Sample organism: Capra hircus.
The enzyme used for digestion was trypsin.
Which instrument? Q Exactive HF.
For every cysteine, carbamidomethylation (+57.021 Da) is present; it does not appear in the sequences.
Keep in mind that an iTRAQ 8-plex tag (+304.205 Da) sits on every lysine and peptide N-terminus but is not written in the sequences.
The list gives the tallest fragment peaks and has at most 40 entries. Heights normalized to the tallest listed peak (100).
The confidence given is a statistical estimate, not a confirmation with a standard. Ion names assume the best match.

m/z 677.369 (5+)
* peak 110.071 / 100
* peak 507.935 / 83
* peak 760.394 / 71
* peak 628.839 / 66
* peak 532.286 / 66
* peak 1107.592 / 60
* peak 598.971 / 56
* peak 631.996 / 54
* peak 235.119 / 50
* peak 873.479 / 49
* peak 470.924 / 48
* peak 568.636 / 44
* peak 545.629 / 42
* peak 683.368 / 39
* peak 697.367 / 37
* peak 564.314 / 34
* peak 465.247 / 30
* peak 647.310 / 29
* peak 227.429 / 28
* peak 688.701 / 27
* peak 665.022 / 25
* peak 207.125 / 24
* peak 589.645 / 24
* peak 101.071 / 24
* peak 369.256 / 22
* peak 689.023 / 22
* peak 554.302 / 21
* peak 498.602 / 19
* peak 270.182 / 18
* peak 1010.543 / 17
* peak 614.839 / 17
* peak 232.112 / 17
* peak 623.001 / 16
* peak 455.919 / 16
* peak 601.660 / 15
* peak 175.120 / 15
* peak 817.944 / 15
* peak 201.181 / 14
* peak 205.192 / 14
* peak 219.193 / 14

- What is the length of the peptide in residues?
  Number of residues: 25.

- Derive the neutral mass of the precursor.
  3381.809 Da [(m/z − 1.00728) × 5].

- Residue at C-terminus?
  Residue: arginine (R).

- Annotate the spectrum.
  y1 at 175.12, y6 at 532.29, y7 at 647.31, y8 at 760.39, y9 at 873.48, y10 at 1010.54, y11 at 1107.59, y11++ at 554.30, b1++ at 369.26, b4++ at 564.31, b5++ at 628.84, b6++ at 697.37, b6+++ at 465.25, b7+++ at 507.94, b8++ at 817.94, b8+++ at 545.63, b9+++ at 598.97, b10+++ at 632.00, b11+++ at 665.02, b12+++ at 688.70, int. PH-CO at 207.13, int. PH at 235.12, int. VVA at 270.18, imm. Q at 101.07, imm. H at 110.07

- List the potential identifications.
  KTCEEHQLCVVAVLPHILDTGAAGR, secure, 99%

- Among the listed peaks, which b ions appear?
  b1, b4, b5, b6, b7, b8, b9, b10, b11 and b12.

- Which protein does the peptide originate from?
  Protein disulfide-isomerase A6 (A0A8C2SEB0), residues 372 to 396 (not unique: other genes encoding it, 5).

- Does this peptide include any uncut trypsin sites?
  1: after K1.

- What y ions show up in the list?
  y1, y6, y7, y8, y9, y10 and y11.